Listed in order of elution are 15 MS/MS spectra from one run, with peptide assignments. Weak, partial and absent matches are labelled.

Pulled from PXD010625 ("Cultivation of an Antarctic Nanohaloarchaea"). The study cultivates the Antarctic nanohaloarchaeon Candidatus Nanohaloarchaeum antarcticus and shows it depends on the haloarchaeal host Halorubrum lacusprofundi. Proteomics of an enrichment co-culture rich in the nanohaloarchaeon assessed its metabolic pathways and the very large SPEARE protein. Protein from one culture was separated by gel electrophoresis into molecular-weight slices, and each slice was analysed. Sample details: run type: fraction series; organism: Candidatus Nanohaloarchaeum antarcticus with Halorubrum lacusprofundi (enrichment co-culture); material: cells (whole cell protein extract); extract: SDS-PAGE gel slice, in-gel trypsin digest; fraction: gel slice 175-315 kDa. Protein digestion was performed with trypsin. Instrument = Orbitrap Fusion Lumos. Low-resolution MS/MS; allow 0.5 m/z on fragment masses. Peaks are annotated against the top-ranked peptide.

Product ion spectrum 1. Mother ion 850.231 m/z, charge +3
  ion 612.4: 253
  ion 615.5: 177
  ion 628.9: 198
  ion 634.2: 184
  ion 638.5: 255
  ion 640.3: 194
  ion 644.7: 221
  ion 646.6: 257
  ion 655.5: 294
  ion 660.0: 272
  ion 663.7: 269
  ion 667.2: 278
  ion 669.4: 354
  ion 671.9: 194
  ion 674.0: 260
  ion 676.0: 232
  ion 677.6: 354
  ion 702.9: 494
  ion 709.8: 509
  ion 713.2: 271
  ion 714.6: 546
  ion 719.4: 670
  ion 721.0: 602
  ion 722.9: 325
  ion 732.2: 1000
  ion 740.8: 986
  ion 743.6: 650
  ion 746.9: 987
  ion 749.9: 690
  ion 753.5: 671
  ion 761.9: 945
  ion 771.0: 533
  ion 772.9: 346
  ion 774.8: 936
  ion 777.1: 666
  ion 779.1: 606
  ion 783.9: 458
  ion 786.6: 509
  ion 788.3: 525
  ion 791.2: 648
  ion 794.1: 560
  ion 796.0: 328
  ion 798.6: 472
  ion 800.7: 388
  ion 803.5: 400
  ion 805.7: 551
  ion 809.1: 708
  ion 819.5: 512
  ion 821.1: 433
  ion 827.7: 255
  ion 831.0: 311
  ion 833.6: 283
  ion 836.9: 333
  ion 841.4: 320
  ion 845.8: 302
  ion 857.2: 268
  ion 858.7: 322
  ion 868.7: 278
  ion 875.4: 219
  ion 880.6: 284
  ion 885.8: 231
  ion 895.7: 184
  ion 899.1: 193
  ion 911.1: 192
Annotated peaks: nothing assigned
Sequences that fit: no reliable match

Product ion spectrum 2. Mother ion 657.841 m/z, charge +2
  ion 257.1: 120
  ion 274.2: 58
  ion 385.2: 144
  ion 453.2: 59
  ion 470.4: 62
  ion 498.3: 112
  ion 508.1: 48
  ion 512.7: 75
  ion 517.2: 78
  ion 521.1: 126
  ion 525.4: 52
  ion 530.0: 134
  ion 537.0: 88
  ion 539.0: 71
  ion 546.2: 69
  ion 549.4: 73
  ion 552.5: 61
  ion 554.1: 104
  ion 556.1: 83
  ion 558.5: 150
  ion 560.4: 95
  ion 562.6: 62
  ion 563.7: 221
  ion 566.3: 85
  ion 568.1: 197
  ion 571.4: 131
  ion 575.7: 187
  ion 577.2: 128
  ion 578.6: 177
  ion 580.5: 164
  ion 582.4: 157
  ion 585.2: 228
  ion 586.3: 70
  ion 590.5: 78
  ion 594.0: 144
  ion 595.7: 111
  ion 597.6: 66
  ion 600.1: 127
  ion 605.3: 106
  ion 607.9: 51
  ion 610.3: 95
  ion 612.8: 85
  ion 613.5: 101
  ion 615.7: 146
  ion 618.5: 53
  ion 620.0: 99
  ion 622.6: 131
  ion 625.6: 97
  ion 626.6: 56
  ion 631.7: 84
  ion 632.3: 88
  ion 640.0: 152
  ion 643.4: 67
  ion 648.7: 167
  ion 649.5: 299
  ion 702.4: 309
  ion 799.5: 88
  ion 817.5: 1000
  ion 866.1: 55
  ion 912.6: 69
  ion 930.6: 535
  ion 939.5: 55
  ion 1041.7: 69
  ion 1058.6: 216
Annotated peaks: nothing assigned
Sequences that fit: no confident match

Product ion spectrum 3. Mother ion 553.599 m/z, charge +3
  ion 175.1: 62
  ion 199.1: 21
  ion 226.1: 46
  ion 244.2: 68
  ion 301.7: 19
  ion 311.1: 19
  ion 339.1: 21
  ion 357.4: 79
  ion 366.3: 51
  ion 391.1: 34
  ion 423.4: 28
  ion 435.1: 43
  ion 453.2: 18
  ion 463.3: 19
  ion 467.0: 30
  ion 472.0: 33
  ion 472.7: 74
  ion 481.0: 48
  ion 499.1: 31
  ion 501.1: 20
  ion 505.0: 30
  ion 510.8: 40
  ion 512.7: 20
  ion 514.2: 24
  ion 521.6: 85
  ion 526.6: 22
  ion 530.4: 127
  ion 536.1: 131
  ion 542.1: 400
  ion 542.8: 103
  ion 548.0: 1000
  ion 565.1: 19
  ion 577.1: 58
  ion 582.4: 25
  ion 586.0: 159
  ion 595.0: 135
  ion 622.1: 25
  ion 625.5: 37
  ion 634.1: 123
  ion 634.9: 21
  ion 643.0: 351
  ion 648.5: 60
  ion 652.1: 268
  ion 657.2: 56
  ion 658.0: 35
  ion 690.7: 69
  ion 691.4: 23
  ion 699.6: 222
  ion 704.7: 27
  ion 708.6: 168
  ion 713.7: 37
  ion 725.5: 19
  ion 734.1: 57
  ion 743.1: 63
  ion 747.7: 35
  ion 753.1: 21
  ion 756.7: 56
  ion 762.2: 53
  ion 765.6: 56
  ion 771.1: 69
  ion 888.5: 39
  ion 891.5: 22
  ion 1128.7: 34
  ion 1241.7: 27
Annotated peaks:
precursor-H2O(3+) 548.0
y10-H2O(2+) 643.0
y10(2+) 652.1
b6 or y11-H2O(2+) 699.6
y11(2+) 708.6
y9-H2O(2+) 586.0
y9(2+) 595.0
y8(2+) 530.4
y8-H2O(2+) 521.6
b3 357.4
b2 244.2
b12(2+) 743.1
y1 175.1
y12(2+) 765.6
y5(2+) 366.3
y7(2+) 481.0
b2-H2O 226.1
b5-H2O 582.4
Sequences that fit:
1. ENLNEVNDERRDR | very high, 99%
Modified residues: none

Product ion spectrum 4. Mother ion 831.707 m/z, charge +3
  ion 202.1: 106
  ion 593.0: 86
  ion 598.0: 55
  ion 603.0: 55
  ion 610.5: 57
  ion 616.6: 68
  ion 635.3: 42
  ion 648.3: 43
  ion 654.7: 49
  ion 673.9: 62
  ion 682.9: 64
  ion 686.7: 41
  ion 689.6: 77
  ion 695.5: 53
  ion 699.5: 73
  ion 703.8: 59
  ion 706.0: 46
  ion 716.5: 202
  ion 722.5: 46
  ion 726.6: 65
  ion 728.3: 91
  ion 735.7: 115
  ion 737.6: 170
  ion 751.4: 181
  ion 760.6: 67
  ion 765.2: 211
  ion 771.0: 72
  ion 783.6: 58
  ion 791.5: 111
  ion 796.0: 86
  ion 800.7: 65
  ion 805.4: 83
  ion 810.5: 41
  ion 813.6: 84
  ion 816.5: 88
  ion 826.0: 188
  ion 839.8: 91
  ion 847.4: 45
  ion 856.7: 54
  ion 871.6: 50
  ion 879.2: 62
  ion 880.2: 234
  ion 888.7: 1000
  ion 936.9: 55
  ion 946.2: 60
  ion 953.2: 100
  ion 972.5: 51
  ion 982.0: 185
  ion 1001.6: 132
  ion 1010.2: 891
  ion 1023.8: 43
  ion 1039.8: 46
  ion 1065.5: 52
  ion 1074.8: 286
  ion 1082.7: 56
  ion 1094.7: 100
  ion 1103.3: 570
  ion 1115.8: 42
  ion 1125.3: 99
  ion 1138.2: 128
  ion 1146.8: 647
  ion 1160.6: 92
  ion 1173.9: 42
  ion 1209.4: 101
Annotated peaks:
y14(2+) 888.7
y17(2+) 1010.2
y20(2+) 1146.8
y19(2+) 1103.3
y18(2+) 1074.8
precursor-H2O(3+) 826.0
y19(3+) 735.7
y12(2+) 791.5
b2 202.1
y15(2+) 953.2
y13(2+) 839.8
y14(3+) 593.0
y6 805.4
b21(2+) 1173.9
Sequences that fit:
1. SNSGEGGEPPERFNTEREC(cam)NVK | very high, 98%
Modified residues: carbamidomethylation on C19

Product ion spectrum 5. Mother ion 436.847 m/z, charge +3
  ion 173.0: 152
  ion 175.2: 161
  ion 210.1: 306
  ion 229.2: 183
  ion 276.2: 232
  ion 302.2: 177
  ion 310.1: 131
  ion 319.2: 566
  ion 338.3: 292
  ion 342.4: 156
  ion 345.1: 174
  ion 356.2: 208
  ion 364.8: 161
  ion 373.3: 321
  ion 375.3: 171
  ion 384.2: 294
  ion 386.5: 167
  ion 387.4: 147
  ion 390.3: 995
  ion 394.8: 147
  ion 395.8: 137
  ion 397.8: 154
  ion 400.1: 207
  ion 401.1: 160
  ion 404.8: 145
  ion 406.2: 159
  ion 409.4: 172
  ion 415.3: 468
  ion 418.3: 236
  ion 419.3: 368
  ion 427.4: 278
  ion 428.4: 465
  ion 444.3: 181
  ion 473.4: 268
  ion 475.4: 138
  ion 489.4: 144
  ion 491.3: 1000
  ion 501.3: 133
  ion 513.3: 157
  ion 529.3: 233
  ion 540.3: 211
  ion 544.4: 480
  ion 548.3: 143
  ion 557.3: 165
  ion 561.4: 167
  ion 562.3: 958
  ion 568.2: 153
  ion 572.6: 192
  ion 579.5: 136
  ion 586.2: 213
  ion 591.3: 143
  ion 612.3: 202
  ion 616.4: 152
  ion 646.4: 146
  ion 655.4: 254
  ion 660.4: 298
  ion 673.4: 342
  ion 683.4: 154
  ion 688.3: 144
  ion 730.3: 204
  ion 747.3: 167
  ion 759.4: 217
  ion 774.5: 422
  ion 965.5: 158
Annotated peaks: nothing assigned
Sequences that fit: unknown

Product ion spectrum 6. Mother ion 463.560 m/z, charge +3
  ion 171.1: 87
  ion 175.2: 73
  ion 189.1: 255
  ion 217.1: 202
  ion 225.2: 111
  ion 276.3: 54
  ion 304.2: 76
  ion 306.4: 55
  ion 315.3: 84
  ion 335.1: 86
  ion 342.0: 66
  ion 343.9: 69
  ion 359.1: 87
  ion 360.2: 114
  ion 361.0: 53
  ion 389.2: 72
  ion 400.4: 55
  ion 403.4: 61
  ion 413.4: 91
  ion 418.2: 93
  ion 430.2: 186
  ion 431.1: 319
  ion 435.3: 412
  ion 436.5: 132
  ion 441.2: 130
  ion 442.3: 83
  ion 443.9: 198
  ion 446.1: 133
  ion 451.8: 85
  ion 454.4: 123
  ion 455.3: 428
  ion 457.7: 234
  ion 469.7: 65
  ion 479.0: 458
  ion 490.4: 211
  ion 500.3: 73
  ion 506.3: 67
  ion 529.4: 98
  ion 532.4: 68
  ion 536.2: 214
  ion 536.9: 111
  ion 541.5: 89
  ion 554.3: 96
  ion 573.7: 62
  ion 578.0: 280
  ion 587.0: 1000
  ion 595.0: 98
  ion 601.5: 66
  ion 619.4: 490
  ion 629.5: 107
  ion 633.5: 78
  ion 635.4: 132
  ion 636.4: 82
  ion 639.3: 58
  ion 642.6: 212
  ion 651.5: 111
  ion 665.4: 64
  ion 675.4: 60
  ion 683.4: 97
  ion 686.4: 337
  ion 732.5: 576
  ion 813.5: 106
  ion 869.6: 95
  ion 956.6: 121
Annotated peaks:
y10(2+) 587.0
y6 732.5
y5 619.4
y8(2+) 479.0
y7(2+) 435.3
y10-H2O(2+) 578.0
a2 189.1
precursor-H2O(3+) 457.7
y9(2+) 536.2
y4 490.4
b2 217.1
b8-H2O(2+) 441.2
y8 956.6
y11(2+) 651.5
y7 869.6
y1 175.2
y3 389.2
b6-H2O 639.3
y2 276.3
Sequences that fit:
1. SETDSHLETLTR | very high, 99%
Modified residues: none

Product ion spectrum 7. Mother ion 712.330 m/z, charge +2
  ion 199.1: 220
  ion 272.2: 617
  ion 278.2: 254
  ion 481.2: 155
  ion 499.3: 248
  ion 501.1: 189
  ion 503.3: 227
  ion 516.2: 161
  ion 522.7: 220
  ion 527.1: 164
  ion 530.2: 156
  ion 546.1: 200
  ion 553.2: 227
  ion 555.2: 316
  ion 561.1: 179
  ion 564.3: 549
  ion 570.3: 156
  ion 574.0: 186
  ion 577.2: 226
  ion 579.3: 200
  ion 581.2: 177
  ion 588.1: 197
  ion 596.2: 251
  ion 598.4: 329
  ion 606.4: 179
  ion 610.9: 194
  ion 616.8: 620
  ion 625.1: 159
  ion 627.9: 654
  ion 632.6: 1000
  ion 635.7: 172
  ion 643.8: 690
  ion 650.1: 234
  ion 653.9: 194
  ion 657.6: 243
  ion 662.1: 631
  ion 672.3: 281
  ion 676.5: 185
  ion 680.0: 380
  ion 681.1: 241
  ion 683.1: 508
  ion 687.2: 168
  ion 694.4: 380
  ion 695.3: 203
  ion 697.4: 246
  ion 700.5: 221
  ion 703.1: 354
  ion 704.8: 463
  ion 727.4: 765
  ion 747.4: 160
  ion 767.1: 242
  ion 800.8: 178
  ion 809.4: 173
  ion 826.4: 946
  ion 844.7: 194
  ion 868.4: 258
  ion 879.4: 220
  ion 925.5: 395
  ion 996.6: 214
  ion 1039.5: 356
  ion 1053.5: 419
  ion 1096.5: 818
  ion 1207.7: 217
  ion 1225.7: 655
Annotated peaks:
y7 826.4
y6 727.4
y11 1225.7
y12(2+) 662.1
y5 564.3
y9 1053.5
precursor-H2O(2+) 703.1
b6 598.4
y2 278.2
b7 697.4
b2 199.1
b6-NH3 581.2
a6 570.3
Sequences that fit:
1. TPDGNIVYGNDMK | low, 40%
2. TPDGNVIYGNDMK | very low, 20%
The peaks leave doubt about the order of one residue pair.

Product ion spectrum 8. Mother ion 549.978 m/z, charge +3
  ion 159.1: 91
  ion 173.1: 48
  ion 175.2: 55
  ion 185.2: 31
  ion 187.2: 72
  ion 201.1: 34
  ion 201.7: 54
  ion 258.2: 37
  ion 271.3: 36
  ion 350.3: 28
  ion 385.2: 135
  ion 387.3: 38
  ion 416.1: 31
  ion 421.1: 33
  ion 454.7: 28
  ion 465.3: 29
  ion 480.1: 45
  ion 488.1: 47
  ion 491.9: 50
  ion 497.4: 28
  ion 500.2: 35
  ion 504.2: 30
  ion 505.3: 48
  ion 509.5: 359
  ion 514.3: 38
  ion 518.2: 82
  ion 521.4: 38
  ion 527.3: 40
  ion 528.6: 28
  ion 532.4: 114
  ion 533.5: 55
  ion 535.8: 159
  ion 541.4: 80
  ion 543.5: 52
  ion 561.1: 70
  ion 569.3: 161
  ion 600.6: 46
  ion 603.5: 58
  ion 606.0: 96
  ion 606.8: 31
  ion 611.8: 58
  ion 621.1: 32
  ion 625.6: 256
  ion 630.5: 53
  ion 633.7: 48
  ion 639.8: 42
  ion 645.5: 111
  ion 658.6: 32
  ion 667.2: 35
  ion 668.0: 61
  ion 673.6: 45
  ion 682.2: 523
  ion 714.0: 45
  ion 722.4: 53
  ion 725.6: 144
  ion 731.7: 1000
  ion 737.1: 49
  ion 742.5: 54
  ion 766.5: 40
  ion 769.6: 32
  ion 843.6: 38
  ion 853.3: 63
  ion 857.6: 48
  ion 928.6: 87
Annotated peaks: nothing assigned
Sequences that fit: no reliable match

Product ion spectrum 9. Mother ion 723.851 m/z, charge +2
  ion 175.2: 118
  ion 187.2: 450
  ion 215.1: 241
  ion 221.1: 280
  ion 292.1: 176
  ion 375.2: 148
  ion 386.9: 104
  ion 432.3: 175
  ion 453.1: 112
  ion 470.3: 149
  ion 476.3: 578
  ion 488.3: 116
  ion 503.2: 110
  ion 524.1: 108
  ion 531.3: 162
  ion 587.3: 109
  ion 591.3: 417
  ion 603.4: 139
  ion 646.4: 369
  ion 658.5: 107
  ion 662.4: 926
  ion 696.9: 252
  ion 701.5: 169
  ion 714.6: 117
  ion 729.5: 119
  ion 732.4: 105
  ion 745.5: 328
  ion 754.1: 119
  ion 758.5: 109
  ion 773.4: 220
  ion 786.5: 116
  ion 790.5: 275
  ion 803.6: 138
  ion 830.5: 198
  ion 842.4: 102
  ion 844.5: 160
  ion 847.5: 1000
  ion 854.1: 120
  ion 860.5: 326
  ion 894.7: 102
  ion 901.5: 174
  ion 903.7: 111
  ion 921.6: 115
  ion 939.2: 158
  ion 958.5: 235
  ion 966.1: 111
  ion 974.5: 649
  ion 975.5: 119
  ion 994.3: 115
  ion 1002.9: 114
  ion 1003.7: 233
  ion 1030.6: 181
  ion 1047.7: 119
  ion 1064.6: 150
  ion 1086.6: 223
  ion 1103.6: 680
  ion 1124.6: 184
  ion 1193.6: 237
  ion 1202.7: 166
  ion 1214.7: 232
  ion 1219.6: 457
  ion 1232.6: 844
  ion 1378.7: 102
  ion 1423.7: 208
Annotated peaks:
y11 1232.6
y10 1103.6
y9 974.5
a2 187.2
y6 646.4
y7 745.5
y8 860.5
b2 215.1
a7 773.4
y4 432.3
y5 531.3
y9 iso1 975.5
b5 587.3
y8-H2O 842.4
Sequences that fit:
1. TLEENDVDVDAVK | very high, 99%
Modified residues: none

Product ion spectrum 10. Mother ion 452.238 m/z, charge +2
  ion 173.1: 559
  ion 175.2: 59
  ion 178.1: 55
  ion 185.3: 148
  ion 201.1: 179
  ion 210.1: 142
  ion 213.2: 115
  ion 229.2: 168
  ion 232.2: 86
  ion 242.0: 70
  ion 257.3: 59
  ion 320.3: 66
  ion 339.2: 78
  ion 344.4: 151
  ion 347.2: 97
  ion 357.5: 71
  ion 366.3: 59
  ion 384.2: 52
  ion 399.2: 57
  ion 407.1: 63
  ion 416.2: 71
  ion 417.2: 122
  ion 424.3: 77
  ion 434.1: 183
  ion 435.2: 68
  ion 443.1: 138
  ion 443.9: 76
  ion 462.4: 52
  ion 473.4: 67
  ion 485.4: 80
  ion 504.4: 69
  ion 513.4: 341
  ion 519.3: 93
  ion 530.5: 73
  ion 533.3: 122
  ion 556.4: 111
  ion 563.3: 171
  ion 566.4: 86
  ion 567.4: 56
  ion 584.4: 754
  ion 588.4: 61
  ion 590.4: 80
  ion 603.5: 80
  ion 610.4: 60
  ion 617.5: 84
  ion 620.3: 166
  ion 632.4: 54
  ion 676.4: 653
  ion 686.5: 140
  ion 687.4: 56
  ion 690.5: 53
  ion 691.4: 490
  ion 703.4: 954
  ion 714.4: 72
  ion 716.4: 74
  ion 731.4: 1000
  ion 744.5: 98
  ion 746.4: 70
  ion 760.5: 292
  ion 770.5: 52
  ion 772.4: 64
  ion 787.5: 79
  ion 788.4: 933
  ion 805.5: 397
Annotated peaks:
b6 731.4
b7 788.4
b5 584.4
y2 173.1
b4 513.4
precursor-H2O(2+) 443.1
a5 556.4
b5-H2O 566.4
b6-NH3 714.4
y3 320.3
b7-H2O 770.5
b3 384.2
Sequences that fit:
1. RLNEAFGP | moderate, 65%

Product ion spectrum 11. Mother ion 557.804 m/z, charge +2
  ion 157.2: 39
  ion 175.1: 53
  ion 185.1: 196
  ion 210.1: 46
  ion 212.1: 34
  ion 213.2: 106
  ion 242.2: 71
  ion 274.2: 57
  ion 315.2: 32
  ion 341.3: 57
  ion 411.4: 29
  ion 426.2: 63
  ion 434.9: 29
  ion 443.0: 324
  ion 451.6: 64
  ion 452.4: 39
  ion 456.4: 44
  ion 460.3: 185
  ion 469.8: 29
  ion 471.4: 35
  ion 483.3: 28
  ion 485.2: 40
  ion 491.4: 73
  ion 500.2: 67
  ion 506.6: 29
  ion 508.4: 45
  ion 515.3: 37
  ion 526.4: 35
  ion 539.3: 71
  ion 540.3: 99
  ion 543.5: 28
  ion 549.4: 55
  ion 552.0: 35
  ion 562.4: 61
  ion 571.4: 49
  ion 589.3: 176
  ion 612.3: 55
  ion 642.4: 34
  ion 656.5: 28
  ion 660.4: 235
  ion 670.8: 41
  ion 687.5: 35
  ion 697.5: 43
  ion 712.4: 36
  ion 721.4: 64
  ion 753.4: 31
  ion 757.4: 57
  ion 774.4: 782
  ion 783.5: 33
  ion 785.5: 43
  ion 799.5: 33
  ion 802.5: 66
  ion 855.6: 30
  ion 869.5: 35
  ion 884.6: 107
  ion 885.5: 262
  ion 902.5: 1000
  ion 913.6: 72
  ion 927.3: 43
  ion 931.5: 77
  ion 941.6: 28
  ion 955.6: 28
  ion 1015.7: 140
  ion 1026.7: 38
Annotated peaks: nothing assigned
Sequences that fit: no confident match

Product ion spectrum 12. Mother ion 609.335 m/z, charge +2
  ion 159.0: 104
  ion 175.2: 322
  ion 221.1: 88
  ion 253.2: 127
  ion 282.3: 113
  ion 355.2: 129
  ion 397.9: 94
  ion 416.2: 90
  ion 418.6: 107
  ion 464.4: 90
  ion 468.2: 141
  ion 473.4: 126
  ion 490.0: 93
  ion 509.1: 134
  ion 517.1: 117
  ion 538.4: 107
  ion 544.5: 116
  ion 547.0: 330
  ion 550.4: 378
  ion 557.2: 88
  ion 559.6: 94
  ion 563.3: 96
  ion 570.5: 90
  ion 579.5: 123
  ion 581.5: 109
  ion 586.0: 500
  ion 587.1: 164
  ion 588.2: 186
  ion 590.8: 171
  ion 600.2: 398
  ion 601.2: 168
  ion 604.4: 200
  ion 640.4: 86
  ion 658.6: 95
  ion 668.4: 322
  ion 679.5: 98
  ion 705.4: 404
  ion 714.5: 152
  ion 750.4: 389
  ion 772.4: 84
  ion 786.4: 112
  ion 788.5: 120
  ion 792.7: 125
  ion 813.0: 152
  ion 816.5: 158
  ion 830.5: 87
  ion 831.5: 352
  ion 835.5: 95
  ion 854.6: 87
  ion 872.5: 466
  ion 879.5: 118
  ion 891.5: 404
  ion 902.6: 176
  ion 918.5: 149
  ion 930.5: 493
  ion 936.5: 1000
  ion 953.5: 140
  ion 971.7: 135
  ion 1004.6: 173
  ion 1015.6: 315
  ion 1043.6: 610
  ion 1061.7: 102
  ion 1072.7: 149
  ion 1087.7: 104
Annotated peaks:
b9 1043.6
y7 or b8 930.5
precursor-H2O(2+) 600.2
y1 175.2
b4 416.2
Sequences that fit:
1. ASEKQSIWIR | low, 50%

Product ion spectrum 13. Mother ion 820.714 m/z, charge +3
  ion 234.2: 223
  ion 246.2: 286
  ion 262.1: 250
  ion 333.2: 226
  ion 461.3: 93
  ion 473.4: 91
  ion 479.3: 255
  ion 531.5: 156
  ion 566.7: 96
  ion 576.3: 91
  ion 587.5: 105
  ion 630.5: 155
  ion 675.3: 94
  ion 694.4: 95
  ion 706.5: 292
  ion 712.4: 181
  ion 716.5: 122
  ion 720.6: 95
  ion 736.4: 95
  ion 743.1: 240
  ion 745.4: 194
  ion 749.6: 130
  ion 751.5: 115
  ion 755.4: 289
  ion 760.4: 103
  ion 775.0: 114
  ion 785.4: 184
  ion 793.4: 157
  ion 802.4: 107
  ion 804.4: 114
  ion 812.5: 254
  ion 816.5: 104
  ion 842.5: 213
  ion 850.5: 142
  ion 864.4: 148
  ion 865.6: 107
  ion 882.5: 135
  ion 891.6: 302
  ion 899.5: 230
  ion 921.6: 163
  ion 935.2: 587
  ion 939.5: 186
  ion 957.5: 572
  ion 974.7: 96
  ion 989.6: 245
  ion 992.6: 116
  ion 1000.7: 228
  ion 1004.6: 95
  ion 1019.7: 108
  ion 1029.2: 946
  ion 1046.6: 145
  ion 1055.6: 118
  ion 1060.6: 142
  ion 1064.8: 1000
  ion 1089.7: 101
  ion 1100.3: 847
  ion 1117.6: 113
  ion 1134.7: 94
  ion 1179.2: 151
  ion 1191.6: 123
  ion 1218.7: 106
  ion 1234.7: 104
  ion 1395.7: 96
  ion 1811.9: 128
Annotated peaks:
y20(2+) 1064.8
y19(2+) 1029.2
y21(2+) 1100.3
y17(2+) 935.2
y8 957.5
y16(2+) 891.6
y2 246.2
y8(2+) 479.3
b2 262.1
y18(2+) 1000.7
b3 333.2
a2 234.2
y7-H2O 842.5
y6 745.4
y8-H2O 939.5
b9 793.4
y5 630.5
y16-H2O(2+) 882.5
y12(2+) 749.6
y20-H2O(2+) or y9-NH3 1055.6
b8 736.4
b22-H2O(2+) 1134.7
b5 461.3
b11-H2O(2+) 473.4
Sequences that fit:
1. NFAAGMSGGVAYVYDPDDRLDAR | very high, 99%
Modified residues: none

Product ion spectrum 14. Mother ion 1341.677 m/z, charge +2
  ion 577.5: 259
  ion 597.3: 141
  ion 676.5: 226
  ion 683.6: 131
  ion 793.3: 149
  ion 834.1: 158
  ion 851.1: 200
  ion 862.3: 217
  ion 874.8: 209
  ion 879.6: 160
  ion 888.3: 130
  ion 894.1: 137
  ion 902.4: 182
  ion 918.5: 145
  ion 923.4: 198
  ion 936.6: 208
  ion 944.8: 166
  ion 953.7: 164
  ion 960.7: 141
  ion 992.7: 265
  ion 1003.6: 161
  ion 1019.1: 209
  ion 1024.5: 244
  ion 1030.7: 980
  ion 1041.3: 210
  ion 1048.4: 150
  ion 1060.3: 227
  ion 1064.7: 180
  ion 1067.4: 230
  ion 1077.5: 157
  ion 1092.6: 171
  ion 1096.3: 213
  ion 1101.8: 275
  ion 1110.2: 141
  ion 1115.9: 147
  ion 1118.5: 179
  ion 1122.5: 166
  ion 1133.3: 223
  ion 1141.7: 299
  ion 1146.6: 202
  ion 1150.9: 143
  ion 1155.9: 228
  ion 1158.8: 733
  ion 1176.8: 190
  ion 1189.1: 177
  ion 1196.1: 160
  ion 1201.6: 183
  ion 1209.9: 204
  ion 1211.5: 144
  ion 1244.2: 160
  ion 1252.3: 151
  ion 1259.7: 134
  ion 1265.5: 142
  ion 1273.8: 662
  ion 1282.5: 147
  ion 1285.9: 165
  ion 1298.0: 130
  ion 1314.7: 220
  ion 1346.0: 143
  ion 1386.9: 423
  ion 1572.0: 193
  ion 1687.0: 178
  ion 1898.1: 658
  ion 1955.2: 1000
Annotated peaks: nothing assigned
Sequences that fit: no peptide assigned

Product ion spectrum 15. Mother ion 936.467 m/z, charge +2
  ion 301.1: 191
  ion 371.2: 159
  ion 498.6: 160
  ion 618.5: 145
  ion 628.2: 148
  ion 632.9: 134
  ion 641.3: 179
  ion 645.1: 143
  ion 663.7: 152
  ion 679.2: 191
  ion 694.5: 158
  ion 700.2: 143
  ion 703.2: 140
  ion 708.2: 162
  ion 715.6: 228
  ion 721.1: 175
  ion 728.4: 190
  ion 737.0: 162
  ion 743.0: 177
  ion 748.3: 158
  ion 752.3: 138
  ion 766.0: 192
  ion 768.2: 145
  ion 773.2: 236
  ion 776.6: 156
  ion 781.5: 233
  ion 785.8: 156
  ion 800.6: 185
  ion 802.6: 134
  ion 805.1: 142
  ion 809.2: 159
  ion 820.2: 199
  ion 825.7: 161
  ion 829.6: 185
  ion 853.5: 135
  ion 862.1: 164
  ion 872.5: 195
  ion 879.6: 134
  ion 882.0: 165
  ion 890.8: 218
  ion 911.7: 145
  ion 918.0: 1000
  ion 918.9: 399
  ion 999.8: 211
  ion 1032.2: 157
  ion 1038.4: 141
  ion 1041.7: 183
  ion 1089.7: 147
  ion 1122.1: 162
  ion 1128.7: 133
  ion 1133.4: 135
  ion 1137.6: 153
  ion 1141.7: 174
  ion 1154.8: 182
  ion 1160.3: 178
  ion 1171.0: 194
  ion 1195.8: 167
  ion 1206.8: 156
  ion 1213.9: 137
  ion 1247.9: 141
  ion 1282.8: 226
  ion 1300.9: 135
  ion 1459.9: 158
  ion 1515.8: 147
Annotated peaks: nothing assigned
Sequences that fit: none found